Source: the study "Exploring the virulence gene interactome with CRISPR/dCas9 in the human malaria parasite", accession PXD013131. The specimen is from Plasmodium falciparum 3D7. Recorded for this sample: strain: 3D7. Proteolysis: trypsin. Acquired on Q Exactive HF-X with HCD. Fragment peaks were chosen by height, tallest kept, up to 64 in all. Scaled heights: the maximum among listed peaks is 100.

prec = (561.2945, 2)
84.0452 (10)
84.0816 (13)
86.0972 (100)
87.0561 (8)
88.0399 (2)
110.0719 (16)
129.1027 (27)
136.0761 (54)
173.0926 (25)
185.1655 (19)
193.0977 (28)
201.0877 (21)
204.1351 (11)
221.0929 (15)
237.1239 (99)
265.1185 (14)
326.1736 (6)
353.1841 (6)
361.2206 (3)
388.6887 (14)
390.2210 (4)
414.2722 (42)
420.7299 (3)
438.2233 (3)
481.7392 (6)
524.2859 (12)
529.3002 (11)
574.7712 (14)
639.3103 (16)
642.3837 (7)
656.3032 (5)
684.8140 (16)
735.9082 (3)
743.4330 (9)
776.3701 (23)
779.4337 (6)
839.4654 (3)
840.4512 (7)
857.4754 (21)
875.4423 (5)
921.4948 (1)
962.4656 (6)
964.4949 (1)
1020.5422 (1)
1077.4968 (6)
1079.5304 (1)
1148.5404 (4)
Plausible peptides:
1. TYNTIDPLGK (99%)
PTMs: none | Formula: C50H80N12O17 | Calculated monoisotopic mass: 1120.5764 Da | Share of listed intensity explained: 60% | Taxon: Plasmodium falciparum | Stretches of unproven order: P7-L8, G9-K10
Assigned peaks: 84.0816 = immonium K-NH3, 86.0972 = immonium L/I, 87.0561 = immonium N, 88.0399 = immonium D, 129.1027 = y1-H2O, 136.0761 = immonium Y, 204.1351 = y2, 237.1239 = a2, 265.1185 = b2, 326.1736 = int. IDP, 414.2722 = y4, 420.7299 = y8-NH3 2+, 529.3002 = y5, 642.3837 = y6, 743.4330 = y7, 839.4654 = y8-H2O, 840.4512 = y8-NH3, 857.4754 = y8, 1020.5422 = y9